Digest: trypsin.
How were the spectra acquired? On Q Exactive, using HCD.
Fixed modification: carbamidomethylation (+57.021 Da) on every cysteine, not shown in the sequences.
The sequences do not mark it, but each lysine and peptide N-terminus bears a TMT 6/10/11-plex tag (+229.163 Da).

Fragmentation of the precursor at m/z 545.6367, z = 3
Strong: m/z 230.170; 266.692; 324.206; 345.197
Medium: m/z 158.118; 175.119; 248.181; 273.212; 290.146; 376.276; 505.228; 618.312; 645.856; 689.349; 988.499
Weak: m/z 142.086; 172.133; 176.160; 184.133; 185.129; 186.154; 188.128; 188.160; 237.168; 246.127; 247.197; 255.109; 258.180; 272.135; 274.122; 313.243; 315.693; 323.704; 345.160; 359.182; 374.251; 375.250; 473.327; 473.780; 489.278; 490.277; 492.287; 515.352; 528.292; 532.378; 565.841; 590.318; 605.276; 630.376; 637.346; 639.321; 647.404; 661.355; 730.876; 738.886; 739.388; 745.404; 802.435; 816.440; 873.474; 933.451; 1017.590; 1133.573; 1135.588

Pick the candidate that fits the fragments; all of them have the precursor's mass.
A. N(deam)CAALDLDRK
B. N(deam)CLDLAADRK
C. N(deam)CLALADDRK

C - N(deam)CLALADDRK. Matching b and y ions: 10 for A, 12 for B and 16 for C.

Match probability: 99%
Fragment ions: 230.170 is cleaved tag | 324.206 is y3++ | 345.197 is b1 | 266.692 is y2++ | 376.276 is y1 | 689.349 is b4 | 645.856 is y9++ | 505.228 is b2 | 618.312 is b3 | 988.499 is b7 | 345.160 is internal CLA | 246.127 is internal CL-CO | 802.435 is b5 | 590.318 is a3 | 258.180 is y2-NH3++ | 630.376 is y3-NH3 | 315.693 is y3-NH3++ | 532.378 is y2 | 661.355 is a4 | 274.122 is internal CL | 515.352 is y2-NH3 | 647.404 is y3 | 745.404 is y4-NH3 | 272.135 is internal DR | 185.129 is internal LA | 637.346 is y9-NH3++ | 816.440 is y5-NH3 | 1017.590 is y7 | 565.841 is y8++ | 873.474 is b6 | 473.780 is y6++